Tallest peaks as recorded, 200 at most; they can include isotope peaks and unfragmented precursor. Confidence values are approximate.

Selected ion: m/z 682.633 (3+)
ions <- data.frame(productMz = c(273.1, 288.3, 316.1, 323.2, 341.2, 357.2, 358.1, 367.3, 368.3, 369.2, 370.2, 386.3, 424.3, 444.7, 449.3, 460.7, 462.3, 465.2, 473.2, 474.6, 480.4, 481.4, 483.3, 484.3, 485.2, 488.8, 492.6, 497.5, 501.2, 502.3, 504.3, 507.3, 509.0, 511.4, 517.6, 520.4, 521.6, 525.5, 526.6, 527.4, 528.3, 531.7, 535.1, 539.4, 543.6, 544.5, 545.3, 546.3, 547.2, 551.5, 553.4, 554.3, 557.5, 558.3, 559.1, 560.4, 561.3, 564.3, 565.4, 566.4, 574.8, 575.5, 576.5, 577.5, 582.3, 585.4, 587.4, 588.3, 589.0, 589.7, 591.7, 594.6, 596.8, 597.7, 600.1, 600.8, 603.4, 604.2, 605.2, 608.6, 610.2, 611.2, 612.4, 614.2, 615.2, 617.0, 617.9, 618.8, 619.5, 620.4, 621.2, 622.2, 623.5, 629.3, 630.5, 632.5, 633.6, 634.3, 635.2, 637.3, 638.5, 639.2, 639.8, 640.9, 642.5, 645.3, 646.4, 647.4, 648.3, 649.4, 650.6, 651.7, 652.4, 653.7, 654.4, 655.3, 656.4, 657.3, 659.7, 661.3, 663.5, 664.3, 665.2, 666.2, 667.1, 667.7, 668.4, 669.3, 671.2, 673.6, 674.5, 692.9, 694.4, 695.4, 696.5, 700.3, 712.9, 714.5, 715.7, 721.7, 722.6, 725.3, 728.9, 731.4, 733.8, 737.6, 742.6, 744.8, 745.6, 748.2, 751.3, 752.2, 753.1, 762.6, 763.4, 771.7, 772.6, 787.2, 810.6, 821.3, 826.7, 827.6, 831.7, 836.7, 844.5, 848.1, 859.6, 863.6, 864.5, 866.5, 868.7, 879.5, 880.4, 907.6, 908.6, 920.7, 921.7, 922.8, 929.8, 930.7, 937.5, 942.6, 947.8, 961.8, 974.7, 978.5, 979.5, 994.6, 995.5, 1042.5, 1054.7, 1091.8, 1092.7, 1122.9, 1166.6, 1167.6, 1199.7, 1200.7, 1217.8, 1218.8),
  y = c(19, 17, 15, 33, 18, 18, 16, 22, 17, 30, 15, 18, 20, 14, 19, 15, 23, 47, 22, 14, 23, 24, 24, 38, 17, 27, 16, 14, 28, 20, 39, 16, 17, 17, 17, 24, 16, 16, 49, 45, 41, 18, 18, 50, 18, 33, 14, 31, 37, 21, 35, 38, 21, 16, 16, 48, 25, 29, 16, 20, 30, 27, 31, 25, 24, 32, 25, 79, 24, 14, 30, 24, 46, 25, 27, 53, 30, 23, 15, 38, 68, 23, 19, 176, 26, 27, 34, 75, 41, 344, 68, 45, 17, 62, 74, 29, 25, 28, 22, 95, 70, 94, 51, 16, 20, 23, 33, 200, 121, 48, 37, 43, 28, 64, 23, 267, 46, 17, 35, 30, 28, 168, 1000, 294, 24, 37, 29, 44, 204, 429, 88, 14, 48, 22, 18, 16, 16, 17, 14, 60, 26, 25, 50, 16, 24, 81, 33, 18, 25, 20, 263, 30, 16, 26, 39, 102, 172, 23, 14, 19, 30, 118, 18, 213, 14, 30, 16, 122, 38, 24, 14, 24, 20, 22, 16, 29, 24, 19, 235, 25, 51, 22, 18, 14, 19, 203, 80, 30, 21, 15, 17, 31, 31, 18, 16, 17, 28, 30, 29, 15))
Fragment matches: y(5) (465.2), b(4) (504.3), y(18) 3+ or y(7)-NH3 (620.4), y(7) (637.3), b(11)-H2O 2+ (639.2), y(14)-H2O 2+ (655.3), y(14) 2+ (664.3), y(9) (751.3), y(9) 13C (752.2), y(16) 2+ (771.7), y(17)-H2O 2+ (827.6), y(17) 2+ (836.7), y(18) 2+ (929.8), y(11) (937.5)
Candidate sequences:
1. STWETNKFN[Deamidated]GEGGGDGGGFK (highly likely)
Mods: deamidation on N9
Intensity explained: 21%
Bond coverage: 8 of 19
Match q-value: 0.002

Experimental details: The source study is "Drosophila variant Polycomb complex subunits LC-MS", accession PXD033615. Source species: Drosophila melanogaster. Sample details: material: embryo nuclear extract; time: 12 to 24 h embryos; treatment: bait Ez and jing (split-tag); genotype: split-tag transgenic line; method: split-tag affinity purification. The digest was prepared with trypsin. These are CID spectra. Fragment masses are of low resolution, good to about 0.5 m/z.